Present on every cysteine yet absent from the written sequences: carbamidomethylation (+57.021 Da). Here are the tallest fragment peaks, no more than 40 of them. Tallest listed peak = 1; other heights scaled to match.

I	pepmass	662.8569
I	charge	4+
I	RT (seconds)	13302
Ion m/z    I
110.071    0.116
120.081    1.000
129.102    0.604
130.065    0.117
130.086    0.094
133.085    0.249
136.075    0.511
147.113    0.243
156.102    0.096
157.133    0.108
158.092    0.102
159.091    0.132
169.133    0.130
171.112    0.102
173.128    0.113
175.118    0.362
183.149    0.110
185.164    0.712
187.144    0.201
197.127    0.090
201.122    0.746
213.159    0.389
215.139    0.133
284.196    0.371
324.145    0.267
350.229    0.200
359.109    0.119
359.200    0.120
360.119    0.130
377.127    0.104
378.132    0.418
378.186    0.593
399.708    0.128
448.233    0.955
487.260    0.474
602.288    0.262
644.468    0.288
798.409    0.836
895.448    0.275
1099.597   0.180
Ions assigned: 175.118 is y1 +R; 359.200 is y3 +PS; 487.260 is y4 +Q; 602.288 is y5 +D; 798.409 is y7 +PV; 399.708 is y7++; 448.233 is y8++ +P; 213.159 is b2 +LV; 284.196 is b3 +A; 158.092 is y1-NH3; 185.164 is a2; 169.133 is internal-PV-CO; 171.112 is internal-VA; 187.144 is internal-TL-CO; 197.127 is internal-PV; 215.139 is internal-TL; 159.091 is imm W
Candidates, best first:
1) LVALLNTLDRWIDETPPVDQPSR (good)
Calculated mass: 2647.3970 Da
Intensity explained: 45%
Protein: Serine/threonine-protein phosphatase 2A activator (PTPA, Q15257)
Location: 112-134

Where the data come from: Source organism: Homo sapiens. Sample conditions: material: peripheral blood mononuclear cells; treatment: inflammatory stimulation; extract: cytoplasmic protein fraction; method: Q Exactive, shotgun LC-MS/MS. Protease: trypsin. Frag. method: HCD.